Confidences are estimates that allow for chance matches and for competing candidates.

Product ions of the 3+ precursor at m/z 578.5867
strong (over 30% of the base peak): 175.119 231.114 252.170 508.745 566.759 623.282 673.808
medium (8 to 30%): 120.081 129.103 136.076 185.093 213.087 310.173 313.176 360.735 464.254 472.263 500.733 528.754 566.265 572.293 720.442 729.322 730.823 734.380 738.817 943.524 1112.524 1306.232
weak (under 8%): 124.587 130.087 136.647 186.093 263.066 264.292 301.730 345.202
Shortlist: {"(-17.03)-QFETNDQC(+57.02)RPYHR": 0.99}
Modified residues: cyclisation to pyroglutamate on the N-terminus and carbamidomethylation on C8; Calculated monoisotopic mass: 1732.7376 Da; Error: +0.4 ppm; Intensity explained: 55%; Cleavages seen: 6 of 12; Protein match: Sulfate transporter (SLC26A2, P50443); Position in protein: 41-53; Taxon: Homo sapiens
Marked peaks: 673.808 [y10^2+], 623.282 [y9^2+], 231.114 [a2], 508.745 [y7^2+], 175.119 [y1], 572.293 [y4], 566.265 [y8^2+], 729.322 [y11-H2O^2+], 120.081 [immonium F], 136.076 [immonium Y]

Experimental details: organism=Homo sapiens. Digestion of the proteins employed trypsin. The technique used to fragment the peptides was HCD.